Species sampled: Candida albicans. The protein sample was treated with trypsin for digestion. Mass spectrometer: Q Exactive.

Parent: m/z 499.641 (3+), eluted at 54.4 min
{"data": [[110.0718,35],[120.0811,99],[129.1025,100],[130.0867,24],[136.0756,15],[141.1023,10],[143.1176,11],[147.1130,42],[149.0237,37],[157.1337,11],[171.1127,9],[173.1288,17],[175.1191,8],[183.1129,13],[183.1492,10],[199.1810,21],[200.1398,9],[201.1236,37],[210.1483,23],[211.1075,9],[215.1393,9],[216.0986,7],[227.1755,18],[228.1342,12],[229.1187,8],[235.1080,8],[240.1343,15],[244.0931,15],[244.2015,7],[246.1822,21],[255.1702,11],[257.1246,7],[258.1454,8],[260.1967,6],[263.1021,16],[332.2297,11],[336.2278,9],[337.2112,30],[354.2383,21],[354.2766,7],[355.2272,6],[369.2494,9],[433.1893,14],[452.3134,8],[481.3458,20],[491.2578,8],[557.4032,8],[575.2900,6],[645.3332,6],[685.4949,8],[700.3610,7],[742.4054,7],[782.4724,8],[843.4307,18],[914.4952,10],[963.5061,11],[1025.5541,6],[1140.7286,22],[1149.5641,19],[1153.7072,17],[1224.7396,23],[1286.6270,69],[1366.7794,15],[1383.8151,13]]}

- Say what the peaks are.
  y1-H2O+ 129.1025, y1-NH3+ 130.0867, y1+ 147.1130, a2+ 200.1398, b2-NH3+ 211.1075, b2+ 228.1342, y2+ 246.1822, y5+ 557.4032, y6+ 685.4949, y10+ 1140.7286, y12-NH3+ 1366.7794, y12+ 1383.8151

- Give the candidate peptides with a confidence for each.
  {"LNELDNLKVVIVK": 0.99}

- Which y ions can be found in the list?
  y1, y2, y5, y6, y10 and y12.

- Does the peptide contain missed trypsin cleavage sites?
  Missed sites: 1, after K8.

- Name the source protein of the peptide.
  Probable kinetochore protein SPC24 (SPC24, Q5ALU2), residues 117 to 129.

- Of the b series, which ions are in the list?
  b2.